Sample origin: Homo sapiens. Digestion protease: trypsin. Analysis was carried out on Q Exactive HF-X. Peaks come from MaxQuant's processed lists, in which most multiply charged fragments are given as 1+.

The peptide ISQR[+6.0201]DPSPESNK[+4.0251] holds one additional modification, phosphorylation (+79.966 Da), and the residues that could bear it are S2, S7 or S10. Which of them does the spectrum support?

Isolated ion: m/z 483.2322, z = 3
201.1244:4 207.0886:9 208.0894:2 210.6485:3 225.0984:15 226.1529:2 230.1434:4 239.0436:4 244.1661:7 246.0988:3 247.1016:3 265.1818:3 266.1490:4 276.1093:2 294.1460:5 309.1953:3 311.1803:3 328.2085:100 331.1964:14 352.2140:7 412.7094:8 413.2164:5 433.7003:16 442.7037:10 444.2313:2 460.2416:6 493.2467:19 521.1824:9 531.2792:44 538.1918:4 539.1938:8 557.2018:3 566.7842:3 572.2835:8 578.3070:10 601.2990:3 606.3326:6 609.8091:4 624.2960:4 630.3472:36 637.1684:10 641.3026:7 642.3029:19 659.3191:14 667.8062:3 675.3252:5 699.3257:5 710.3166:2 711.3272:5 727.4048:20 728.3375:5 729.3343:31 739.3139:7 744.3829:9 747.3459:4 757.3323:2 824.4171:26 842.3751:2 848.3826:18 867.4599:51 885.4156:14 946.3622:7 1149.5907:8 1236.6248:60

Site = S7; peptide = ISQR[+6.0201]DPS[+79.9663]PESNK[+4.0251]. Take y3 at 352.2140 and y5 at 578.3070: this evidence fits S7 and not S10. b2 at 201.1244, b5 at 606.3326 and y10²⁺ at 624.2960 can be matched with the modification on S7, but not with it on S2.

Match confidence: 0.99
Assignments:
* 201.1244 = b2
* 265.1818 = y2
* 352.2140 = y3
* 578.3070 = y5
* 606.3326 = b5
* 624.2960 = y10²⁺
* 667.8062 = y11²⁺
* 744.3829 = y7-H3PO4
* 1149.5907 = y10-H3PO4
* 1236.6248 = y11-H3PO4